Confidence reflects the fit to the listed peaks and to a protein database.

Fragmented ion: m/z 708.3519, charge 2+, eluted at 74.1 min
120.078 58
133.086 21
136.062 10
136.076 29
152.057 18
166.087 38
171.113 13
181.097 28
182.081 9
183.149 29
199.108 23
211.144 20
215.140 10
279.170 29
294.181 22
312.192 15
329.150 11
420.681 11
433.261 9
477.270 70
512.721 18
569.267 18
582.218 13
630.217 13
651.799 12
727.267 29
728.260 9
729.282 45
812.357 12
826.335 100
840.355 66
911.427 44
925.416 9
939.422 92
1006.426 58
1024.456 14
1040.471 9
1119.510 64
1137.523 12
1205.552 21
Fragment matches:
166.087 → y1
279.170 → y2
477.270 → y4
1205.552 → y10
651.799 → y11++
211.144 → b2
840.355 → b7
420.681 → b7++
939.422 → b8
1137.523 → b10
569.267 → b10++
1040.471 → y9-H2O
1119.510 → b10-H2O
183.149 → a2
812.357 → a7
911.427 → a8
171.113 → internal PT-CO
181.097 → internal PT-H2O
199.108 → internal PT
215.140 → internal TL
294.181 → internal PTL-H2O
312.192 → internal PTL
727.267 → internal PFDDDH
120.078 → immonium F
Proposed sequence: LPFDDDHVPTLF
Probability correct: 0.99
Modified residues: none; Chemical formula: C67H94N14O20; Mass error: +8.7 ppm; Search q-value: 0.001; Protein's organism: Homo sapiens; Precursor neutral mass: 1414.689 Da; Residues whose order the peaks leave open: F3-H7, P9-T10

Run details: Taxonomy: Homo sapiens. Experimental condition: strain: C1R.B*35:01; material: B-lymphoblastoid cells; genotype: transfected with HLA-B*35:01; treatment: uninfected; extract: HLA class I peptides immunopurified with W6/32 antibody; fraction: pool 1. A protease was not used on the sample before the peptides were measured. The mass spectrometer used for acquisition was Q Exactive.